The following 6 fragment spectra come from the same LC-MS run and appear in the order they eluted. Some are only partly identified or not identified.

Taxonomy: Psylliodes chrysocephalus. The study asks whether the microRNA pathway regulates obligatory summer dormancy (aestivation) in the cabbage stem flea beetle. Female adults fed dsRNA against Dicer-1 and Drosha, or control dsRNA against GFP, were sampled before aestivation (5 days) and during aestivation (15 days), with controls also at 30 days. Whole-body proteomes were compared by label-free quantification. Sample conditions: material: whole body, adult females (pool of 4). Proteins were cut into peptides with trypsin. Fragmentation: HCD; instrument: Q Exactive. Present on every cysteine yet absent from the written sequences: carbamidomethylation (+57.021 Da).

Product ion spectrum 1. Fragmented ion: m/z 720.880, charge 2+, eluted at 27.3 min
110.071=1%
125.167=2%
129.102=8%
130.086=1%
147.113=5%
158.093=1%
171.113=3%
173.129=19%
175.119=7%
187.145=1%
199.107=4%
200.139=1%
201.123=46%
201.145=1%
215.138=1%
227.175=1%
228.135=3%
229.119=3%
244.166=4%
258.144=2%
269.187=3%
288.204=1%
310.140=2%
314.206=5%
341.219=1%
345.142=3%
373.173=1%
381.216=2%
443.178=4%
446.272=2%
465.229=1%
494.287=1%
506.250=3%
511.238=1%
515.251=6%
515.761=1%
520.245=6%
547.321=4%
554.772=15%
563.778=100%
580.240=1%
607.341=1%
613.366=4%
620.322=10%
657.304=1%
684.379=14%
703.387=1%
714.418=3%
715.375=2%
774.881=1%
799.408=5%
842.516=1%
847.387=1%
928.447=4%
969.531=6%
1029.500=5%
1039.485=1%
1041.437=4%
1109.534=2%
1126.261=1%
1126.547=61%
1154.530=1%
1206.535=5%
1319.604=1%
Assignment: SLIPTEDHTASIR isolated at M+1, almost certain, 99%
Theoretical neutral mass: 1438.7416 Da; Backbone bonds with an ion: 10 of 12; Observed mass: 1439.745 Da (M+1 peak); Residues the ladder does not order: S1-L2, A10-S11
Ions assigned:
563.778	y10(2+)
1126.547	y10
201.123	b2
173.129	a2
554.772	y10-H2O(2+)
684.379	y6
620.322	y11(2+)
175.119	y1
515.251	y9(2+)
799.408	y7
314.206	b3
1029.500	y9
547.321	y5
928.447	y8
199.107	internal PT
443.178	internal PTED
171.113	internal PT-CO
506.250	y9-H2O(2+)
446.272	y4
1109.534	y10-NH3
580.240	internal PTEDH
288.204	y2
227.175	internal LI
110.071	H immonium
158.093	y1-NH3

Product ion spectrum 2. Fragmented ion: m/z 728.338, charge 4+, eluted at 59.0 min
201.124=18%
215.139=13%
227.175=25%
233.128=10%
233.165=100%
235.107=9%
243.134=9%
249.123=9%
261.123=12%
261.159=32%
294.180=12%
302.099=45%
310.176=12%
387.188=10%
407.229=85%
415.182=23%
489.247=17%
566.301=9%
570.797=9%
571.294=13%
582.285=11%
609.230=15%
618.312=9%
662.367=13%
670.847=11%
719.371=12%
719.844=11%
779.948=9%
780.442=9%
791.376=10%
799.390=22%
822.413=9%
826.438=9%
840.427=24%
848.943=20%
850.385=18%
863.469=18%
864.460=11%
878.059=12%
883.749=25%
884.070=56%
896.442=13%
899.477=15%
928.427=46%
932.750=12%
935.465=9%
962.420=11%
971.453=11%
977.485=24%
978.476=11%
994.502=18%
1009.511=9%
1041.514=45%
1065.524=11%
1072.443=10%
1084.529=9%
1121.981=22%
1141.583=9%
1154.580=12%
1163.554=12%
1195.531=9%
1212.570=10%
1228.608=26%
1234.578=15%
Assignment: LFTCEQDHSPFDVVAWHGNYVPYK isolated at M+1, highly likely, 85%
Theoretical neutral mass: 2908.3279 Da; Backbone bonds with an ion: 9 of 23; Observed mass: 2909.323 Da (M+1 peak); Residues the ladder does not order: T3-S9, P10-V14, G18-V21, Y23-K24
Ions assigned:
233.165	a2
407.229	y3
261.159	b2
883.749	y22(3+)
840.427	y7
977.485	y8
489.247	y8(2+)
1234.578	y10
896.442	y15(2+)
310.176	y2
1163.554	y9
932.750	y23(3+)
582.285	y9(2+)

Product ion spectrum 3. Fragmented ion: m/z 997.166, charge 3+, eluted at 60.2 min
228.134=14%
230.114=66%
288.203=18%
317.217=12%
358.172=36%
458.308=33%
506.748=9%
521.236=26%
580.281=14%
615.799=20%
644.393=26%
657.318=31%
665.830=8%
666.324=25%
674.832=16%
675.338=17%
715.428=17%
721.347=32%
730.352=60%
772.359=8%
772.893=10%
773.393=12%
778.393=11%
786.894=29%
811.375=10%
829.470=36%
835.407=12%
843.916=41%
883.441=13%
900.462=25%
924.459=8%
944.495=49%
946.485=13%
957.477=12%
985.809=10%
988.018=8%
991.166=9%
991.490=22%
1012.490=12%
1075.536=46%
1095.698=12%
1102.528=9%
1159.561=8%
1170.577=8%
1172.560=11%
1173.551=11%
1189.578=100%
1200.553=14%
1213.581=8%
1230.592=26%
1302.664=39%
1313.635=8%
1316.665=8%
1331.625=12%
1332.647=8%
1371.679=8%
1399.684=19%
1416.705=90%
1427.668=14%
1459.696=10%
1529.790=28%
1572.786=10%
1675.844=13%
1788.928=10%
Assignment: TQQYKPHEFATQINLNMDNAWGILR isolated at M+1, almost certain, 99%
Theoretical neutral mass: 2987.4712 Da; Backbone bonds with an ion: 20 of 24; Observed mass: 2988.476 Da (M+1 peak); Residues the ladder does not order: T1-Q2, P6-H7, G22-I23, L24-R25
Ions assigned:
1189.578	y10
1416.705	y12
230.114	b2
730.352	b12(2+)
944.495	y8
1075.536	y9
843.916	b14(2+)
1302.664	y11
829.470	y7
358.172	b3
458.308	y4
721.347	b12-H2O(2+)
657.318	b11-H2O(2+)
786.894	b13(2+)
1529.790	y13
644.393	y5
521.236	b4
1230.592	b10
666.324	b11(2+)
900.462	b15(2+)
615.799	b10(2+)
1399.684	y12-NH3
288.203	y2
715.428	y6
228.134	internal IN
580.281	b9(2+)
883.441	b7
835.407	b14-NH3(2+)
1012.490	b8
957.477	b16(2+)
1172.560	y10-NH3
1572.786	b13
1459.696	b12
506.748	b8(2+)
1159.561	b9
1170.577	y20(2+)
1371.679	y23-NH3(2+)
1313.635	b11-H2O

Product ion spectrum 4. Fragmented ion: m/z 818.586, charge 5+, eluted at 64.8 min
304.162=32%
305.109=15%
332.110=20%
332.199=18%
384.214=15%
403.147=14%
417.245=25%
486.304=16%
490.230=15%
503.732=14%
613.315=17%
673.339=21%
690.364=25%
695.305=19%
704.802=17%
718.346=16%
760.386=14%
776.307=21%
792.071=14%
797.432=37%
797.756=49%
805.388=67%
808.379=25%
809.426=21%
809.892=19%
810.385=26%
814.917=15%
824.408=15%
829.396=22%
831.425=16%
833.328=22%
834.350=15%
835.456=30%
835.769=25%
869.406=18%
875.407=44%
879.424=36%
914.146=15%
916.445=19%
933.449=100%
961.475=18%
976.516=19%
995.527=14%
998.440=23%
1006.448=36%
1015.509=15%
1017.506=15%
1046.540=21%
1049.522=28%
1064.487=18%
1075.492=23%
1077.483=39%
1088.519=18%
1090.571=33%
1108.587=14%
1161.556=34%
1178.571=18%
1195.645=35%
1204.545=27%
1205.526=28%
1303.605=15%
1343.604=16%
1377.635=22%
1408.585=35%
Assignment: not identified
Observed mass: 4087.894 Da

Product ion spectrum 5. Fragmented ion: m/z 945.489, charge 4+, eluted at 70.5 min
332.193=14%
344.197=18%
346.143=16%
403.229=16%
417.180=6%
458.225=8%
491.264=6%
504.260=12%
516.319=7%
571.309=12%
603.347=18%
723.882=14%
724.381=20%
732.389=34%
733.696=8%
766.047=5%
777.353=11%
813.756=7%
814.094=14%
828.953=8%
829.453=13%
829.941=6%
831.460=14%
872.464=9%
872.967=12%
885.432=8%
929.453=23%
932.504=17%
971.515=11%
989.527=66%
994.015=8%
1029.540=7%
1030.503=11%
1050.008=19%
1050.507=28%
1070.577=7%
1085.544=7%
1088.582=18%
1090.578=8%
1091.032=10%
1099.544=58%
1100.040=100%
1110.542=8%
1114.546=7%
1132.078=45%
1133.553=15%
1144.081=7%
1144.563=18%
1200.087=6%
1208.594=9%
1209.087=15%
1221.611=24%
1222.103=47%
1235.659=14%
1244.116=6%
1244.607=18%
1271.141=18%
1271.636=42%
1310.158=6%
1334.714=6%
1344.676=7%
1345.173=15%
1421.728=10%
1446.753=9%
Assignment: VKIEGDNEPQPTIPHEEGQVPFVFVGTVESIANAK isolated at M+3, highly likely, 90%
Theoretical neutral mass: 3774.9105 Da; Backbone bonds with an ion: 16 of 34; Observed mass: 3777.927 Da (M+3 peak); Residues the ladder does not order: V1-E8, P9-Q10, P11-I13, P14-Q19, P21-F22, N33-K35
Ions assigned:
1100.040	b20(2+) isotope
989.527	y10
1099.544	b20(2+)
1222.103	b22(2+) isotope
1271.636	b23(2+) isotope
732.389	y7
1050.507	b19(2+) isotope
1221.611	b22(2+)
1050.008	b19(2+)
603.347	y6
1271.141	b23(2+)
344.197	internal VPF
1088.582	y11
932.504	y9
403.229	y4
1345.173	b24(2+) isotope
831.460	y8
1235.659	y12
332.193	y3
971.515	y10-H2O
1421.728	b13
1091.032	b20-NH3(2+)
1110.542	b10
885.432	b8
516.319	y5
1344.676	b24(2+)
1070.577	y11-H2O
1334.714	y13
491.264	internal PFVF

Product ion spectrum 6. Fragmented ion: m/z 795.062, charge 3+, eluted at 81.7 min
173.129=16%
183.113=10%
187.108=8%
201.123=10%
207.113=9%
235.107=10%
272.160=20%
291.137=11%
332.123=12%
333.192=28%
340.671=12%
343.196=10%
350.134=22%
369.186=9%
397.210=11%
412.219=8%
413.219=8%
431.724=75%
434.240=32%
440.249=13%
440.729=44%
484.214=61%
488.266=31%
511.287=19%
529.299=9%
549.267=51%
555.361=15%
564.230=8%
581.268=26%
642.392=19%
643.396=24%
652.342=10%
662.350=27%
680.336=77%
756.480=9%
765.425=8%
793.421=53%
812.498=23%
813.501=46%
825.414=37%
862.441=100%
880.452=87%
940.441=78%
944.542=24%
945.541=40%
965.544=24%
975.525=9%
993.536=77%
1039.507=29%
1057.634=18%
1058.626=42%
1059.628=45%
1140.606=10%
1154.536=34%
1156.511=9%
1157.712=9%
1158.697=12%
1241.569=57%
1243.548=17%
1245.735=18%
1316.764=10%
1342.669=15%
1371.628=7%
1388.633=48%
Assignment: RPDDPVLSIFSN[Deamidated]VDYIDTWK isolated at M+2, highly likely, 90%
Theoretical neutral mass: 2380.1587 Da; Backbone bonds with an ion: 16 of 19; Observed mass: 2382.164 Da (M+2 peak); Residues the ladder does not order: R1-D3, W19-K20
Ions assigned:
862.441	b8-H2O
880.452	b8
940.441	y7
680.336	b6
993.536	b9
431.724	b8-H2O(2+)
484.214	b4
1241.569	y10
793.421	b7
549.267	y4
1388.633	y11
440.729	b8(2+)
825.414	y6
1154.536	y9
434.240	y3
488.266	b9-H2O(2+)
1039.507	y8
333.192	y2
662.350	y5
581.268	b5
965.544	a9
350.134	internal FSN[Deamidated]
173.129	internal LS-CO
1342.669	b12
332.123	internal FSN[Deamidated]-H2O
340.671	b6(2+)
291.137	b5(2+)
397.210	b7(2+)
1140.606	b10
235.107	internal FS
652.342	a6
201.123	internal LS
183.113	internal LS-H2O
369.186	b3
207.113	internal FS-CO
975.525	b9-H2O
765.425	a7